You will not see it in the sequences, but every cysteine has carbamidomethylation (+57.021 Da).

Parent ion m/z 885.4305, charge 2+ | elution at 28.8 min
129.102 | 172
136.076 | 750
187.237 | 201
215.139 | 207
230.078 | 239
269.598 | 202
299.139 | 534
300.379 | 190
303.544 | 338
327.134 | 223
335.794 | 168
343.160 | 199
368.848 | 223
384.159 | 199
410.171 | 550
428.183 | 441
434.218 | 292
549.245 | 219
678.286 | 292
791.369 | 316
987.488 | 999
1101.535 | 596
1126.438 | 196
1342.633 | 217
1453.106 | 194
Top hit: YYTLHNAIIEDCVR as its M+3 isotope
Conf.: 0.75
Runners-up: YYTLHN(+0.98)AIIEDCVR as its M+2 isotope (prob. 0.10)
A deamidated peptide is hard to tell from a heavier isotope of the unmodified one.
Precursor neutral mass: 1768.846 Da (M+3 peak)
Fragment assignments, assuming the first:
ion	m/z
immonium Y	136.076
internal TL	215.139
a2	299.139
b2	327.134
b3-H2O	410.171
b3	428.183
y3	434.218
y4	549.245
y5	678.286
y6	791.369

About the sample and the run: The proteins were cleaved with trypsin. The mass spectrometer used was Q Exactive HF, with HCD as the fragmentation method.